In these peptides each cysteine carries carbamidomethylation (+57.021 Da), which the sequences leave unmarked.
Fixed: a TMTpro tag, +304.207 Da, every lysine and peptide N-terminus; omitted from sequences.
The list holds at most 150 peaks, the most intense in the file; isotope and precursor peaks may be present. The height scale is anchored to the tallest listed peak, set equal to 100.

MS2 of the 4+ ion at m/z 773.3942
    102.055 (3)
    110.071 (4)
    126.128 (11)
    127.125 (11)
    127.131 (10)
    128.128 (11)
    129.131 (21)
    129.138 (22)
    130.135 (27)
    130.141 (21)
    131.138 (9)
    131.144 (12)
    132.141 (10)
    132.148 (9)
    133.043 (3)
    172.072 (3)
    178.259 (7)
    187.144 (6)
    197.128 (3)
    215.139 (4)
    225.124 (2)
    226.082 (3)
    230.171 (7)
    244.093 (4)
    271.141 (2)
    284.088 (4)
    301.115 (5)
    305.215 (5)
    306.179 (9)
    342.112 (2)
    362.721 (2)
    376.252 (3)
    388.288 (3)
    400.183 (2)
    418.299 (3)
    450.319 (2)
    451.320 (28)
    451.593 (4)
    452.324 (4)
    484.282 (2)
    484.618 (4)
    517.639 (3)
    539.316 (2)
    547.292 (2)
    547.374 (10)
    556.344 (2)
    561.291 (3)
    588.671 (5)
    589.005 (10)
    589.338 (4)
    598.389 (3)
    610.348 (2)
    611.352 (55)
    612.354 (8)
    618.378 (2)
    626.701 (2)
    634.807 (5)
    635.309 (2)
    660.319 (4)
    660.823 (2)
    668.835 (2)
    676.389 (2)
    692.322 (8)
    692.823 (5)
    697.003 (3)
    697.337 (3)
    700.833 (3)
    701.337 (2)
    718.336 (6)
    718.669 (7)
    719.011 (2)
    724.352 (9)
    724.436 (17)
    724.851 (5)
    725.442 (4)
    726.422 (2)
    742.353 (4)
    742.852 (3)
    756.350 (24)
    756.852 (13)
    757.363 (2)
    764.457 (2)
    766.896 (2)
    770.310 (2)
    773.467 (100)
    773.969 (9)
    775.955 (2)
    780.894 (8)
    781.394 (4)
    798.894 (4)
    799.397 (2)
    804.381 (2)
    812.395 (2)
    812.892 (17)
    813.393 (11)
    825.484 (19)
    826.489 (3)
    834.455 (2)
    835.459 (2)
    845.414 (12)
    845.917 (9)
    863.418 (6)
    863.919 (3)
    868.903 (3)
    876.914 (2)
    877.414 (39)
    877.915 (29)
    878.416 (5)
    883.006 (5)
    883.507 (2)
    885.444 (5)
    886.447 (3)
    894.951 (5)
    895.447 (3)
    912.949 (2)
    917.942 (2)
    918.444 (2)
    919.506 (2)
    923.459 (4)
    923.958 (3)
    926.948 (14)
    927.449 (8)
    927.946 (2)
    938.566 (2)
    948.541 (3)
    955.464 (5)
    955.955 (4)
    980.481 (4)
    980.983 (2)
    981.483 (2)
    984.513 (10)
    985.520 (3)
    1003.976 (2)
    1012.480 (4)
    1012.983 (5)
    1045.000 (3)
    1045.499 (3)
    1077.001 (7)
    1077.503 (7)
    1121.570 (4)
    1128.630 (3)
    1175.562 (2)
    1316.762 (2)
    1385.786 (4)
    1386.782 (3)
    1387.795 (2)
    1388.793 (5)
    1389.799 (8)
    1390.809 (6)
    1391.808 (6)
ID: AYW(diox)QVHM(ox)DQLEVGNELTLCK - good
Formula: C123[13C]14H214N30[15N]4O42S2 | Backbone bonds with an ion: 18 of 19 | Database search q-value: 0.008 | Observed mass: 3089.548 Da | Order not shown by the fragments: W3-Q4
Matched peaks: 451.320 y1, 611.352 y2, 306.179 y2++, 724.436 y3, 362.721 y3++, 825.484 y4, 938.566 y5, 376.252 b1, 539.316 b2, 885.444 b4, 984.513 b5, 1121.570 b6, 561.291 b6++, 634.807 b7++, 692.322 b8++, 756.350 b9++, 812.892 b10++, 877.414 b11++, 926.948 b12++, 955.464 b13++, 1012.480 b14++, 1077.001 b15++, 804.381 b10-NH3++, 868.903 b11-NH3++, 917.942 b12-H2O++, 1003.976 b14-NH3++, 1175.562 b17-NH3++, 172.072 int GN, 187.144 int LT-CO, 197.128 int LT-H2O, 215.139 int LT, 244.093 int DQ, 271.141 int VGN, 301.115 int GNE, 400.183 int EVGN, 102.055 immonium E, 110.071 immonium H, 133.043 immonium C(cam), 305.215 cleaved tag, 126.128 reporter ion, 127.125 reporter ion, 127.131 reporter ion, 128.128 reporter ion, 129.131 reporter ion, 129.138 reporter ion, 130.135 reporter ion, 130.141 reporter ion, 131.138 reporter ion, 131.144 reporter ion, 132.141 reporter ion, 132.148 reporter ion, 452.324 y1 isotope, 612.354 y2 isotope, 635.309 b7++ isotope, 692.823 b8++ isotope, 725.442 y3 isotope, 756.852 b9++ isotope, 813.393 b10++ isotope, 826.489 y4 isotope, 877.915 b11++ isotope, 878.416 b11++ 2nd isotope, 886.447 b4 isotope, 918.444 b12-H2O++ isotope, 927.449 b12++ isotope, 927.946 b12++ 2nd isotope, 985.520 b5 isotope, 1012.983 b14++ isotope, 1077.503 b15++ isotope

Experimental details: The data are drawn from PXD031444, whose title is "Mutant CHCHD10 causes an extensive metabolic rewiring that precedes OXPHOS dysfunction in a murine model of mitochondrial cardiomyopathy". This sample is of Mus musculus origin. Sample details: material: heart. Protein cleavage by trypsin. The fragmentation method was HCD, and the measurements were made on Orbitrap Fusion Lumos.